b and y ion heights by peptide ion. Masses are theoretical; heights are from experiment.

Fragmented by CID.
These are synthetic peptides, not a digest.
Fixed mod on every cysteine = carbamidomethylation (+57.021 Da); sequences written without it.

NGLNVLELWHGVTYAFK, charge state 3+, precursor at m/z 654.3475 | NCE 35
285.156 : 15 "b3"
365.218 : 1 "y3"
399.199 : 4 "b4"
461.743 : 8 "y8++"
498.267 : 7 "b5"
554.782 : 4 "y9++"
611.351 : 23 "b6"
617.322 : 1 "b11++"
629.329 : 3 "y5"
666.857 : 1 "b12++"
675.846 : 14 "y11++"
732.388 : 58 "y12++"
781.922 : 24 "y13++"
785.419 : 6 "y7"
838.943 : 100 "y14++"
895.485 : 14 "y15++"
922.478 : 3 "y8"
923.996 : 7 "y16++"

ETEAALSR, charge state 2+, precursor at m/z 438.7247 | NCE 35
175.119 : 6 "y1"
231.098 : 4 "b2"
262.151 : 100 "y2"
323.680 : 8 "y6++"
360.140 : 2 "b3"
374.203 : 3 "y7++"
375.235 : 100 "y3"
446.272 : 50 "y4"
502.214 : 3 "b5"
517.309 : 19 "y5"
615.298 : 2 "b6"
646.352 : 12 "y6"

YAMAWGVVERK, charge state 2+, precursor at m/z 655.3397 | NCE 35
235.108 : 13 "b2"
303.214 : 13 "y2"
315.700 : 2 "y5++"
344.211 : 2 "y6++"
366.148 : 23 "b3"
432.257 : 12 "y3"
437.185 : 20 "b4"
472.769 : 14 "y8++"
531.325 : 33 "y4"
538.289 : 77 "y9++"
573.808 : 27 "y10++"
582.287 : 5 "b10++"
623.265 : 61 "b5"
630.393 : 15 "y5"
680.286 : 4 "b6"
687.415 : 100 "y6"
779.354 : 11 "b7"
873.494 : 84 "y7"
878.423 : 5 "b8"
944.531 : 42 "y8"
1007.466 : 10 "b9"
1075.572 : 18 "y9"
1146.609 : 2 "y10"
1163.567 : 9 "b10"

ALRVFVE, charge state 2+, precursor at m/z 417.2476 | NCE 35
148.060 : 38 "y1"
185.128 : 3 "b2"
247.129 : 24 "y2"
294.187 : 2 "b5++"
341.230 : 8 "b3"
343.721 : 21 "b6++"
394.197 : 9 "y3"
440.298 : 7 "b4"
493.266 : 5 "y4"
587.366 : 30 "b5"
649.367 : 10 "y5"
686.435 : 100 "b6"

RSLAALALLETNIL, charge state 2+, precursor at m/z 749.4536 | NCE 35
455.298 : 1 "b9++"
460.277 : 1 "y4"
499.299 : 2 "b5"
519.819 : 2 "b10++"
570.343 : 3 "b11++"
589.319 : 3 "y5"
612.383 : 5 "b6"
683.906 : 100 "b13++"
702.403 : 6 "y6"
796.504 : 10 "b8"
815.487 : 3 "y7"
886.524 : 2 "y8"
909.588 : 11 "b9"
999.608 : 1 "y9"
1038.631 : 6 "b10"
1139.678 : 2 "b11"
1253.721 : 4 "b12"
1254.767 : 2 "y12"

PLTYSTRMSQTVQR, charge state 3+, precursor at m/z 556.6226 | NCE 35
211.144 : 5 "b2"
312.192 : 3 "b3"
475.255 : 2 "b4"
503.294 : 2 "y4"
519.258 : 1 "b9++"
597.306 : 11 "y10++"
678.838 : 18 "y11++"
729.362 : 100 "y12++"
785.904 : 16 "y13++"

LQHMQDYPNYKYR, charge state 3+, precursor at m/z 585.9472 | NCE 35
175.119 : 1 "y1"
242.150 : 4 "b2"
338.182 : 2 "y2"
372.195 : 4 "y5++"
377.171 : 1 "b6++"
379.209 : 6 "b3"
420.722 : 17 "y6++"
458.703 : 4 "b7++"
466.277 : 3 "y3"
502.253 : 100 "y7++"
510.249 : 8 "b4"
559.767 : 4 "y8++"
564.251 : 4 "b9++"
623.796 : 6 "y9++"
629.341 : 3 "y4"
638.308 : 1 "b5"
689.316 : 18 "y10++"
709.830 : 2 "b11++"
743.383 : 3 "y5"
753.335 : 35 "b6"
757.846 : 82 "y11++"
821.875 : 1 "y12++"
840.436 : 8 "y6"
916.398 : 6 "b7"
1003.500 : 2 "y7"
1246.585 : 1 "y9"

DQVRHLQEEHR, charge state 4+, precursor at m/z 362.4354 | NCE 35
156.593 : 6 "y2++"
175.119 : 12 "y1"
221.114 : 14 "y3++"
244.093 : 12 "b2"
250.135 : 3 "b4++"
271.140 : 5 "y6+++"
285.635 : 1 "y4++"
312.178 : 15 "y2"
316.826 : 6 "y7+++"
318.664 : 9 "b5++"
336.174 : 10 "b8+++"
343.161 : 38 "b3"
349.664 : 16 "y5++"
368.860 : 9 "y8+++"
375.206 : 2 "b6++"
379.188 : 2 "b9+++"
401.883 : 100 "y9+++"
406.206 : 15 "y6++"
424.874 : 6 "b10+++"
439.236 : 22 "b7++"
441.220 : 3 "y3"
444.569 : 6 "y10+++"
474.736 : 8 "y7++"
499.262 : 3 "b4"
503.757 : 27 "b8++"
568.278 : 5 "b9++"
570.263 : 8 "y4"
636.321 : 3 "b5"
698.322 : 2 "y5"

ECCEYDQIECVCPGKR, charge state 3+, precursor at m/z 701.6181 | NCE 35
229.148 : 2 "y4++"
290.081 : 9 "b2"
309.163 : 5 "y5++"
358.697 : 1 "y6++"
360.235 : 2 "y3"
438.713 : 7 "y7++"
457.288 : 4 "y4"
503.234 : 12 "y8++"
559.776 : 14 "y9++"
579.154 : 3 "b4"
617.319 : 5 "y5"
623.805 : 15 "y10++"
681.319 : 68 "y11++"
716.387 : 2 "y6"
762.850 : 100 "y12++"
827.372 : 59 "y13++"
857.244 : 3 "b6"
876.418 : 3 "y7"
907.387 : 69 "y14++"
964.868 : 1 "b15++"
985.303 : 3 "b7"
987.402 : 2 "y15++"
1005.460 : 1 "y8"
1098.387 : 2 "b8"
1118.545 : 2 "y9"
1227.429 : 2 "b9"

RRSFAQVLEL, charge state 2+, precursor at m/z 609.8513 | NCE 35
261.145 : 3 "y2"
313.210 : 1 "b2"
374.229 : 9 "y3"
423.241 : 27 "b7++"
479.783 : 25 "b8++"
531.801 : 1 "y9++"
544.304 : 100 "b9++"
601.356 : 33 "y5"
845.474 : 3 "b7"
958.558 : 4 "b8"

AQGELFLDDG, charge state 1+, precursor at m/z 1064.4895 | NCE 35
499.251 : 15 "b5"
646.320 : 34 "b6"
679.330 : 19 "y6"
759.404 : 64 "b7"
865.394 : 26 "y8"
874.430 : 75 "b8"
989.457 : 100 "b9"
993.452 : 9 "y9"